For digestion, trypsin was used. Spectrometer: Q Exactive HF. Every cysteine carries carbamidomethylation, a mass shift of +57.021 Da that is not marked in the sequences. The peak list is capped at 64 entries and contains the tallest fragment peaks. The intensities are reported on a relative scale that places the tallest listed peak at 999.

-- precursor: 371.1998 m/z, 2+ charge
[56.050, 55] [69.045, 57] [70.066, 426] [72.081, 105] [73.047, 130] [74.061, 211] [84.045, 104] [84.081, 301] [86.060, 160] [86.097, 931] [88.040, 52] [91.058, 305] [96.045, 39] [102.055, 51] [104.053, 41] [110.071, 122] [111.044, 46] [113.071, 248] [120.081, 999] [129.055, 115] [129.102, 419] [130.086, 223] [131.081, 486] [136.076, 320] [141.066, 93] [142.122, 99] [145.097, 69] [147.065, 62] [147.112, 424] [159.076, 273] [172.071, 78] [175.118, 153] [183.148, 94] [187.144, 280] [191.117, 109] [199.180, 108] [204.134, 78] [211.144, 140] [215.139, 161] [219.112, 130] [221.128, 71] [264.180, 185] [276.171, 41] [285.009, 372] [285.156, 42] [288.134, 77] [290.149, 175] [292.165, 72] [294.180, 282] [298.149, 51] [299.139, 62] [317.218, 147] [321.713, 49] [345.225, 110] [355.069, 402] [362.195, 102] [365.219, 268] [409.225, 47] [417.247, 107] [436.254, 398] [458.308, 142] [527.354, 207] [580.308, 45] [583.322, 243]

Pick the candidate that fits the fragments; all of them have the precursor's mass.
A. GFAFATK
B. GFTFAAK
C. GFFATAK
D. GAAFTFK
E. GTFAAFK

Best fit: E

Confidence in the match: near certain, 99%
Marked peaks:
  74.06 immonium T
  84.08 immonium K-NH3
  120.08 immonium F
  129.10 y1-H2O
  130.09 y1-NH3
  131.08 a2
  141.07 b2-H2O
  147.11 y1
  159.08 b2
  276.17 y2-H2O
  288.13 b3-H2O
  290.15 internal-FAA
  292.17 y5 2+
  294.18 y2
  362.20 precursor-H2O 2+
  365.22 y3
  436.25 y4
  583.32 y5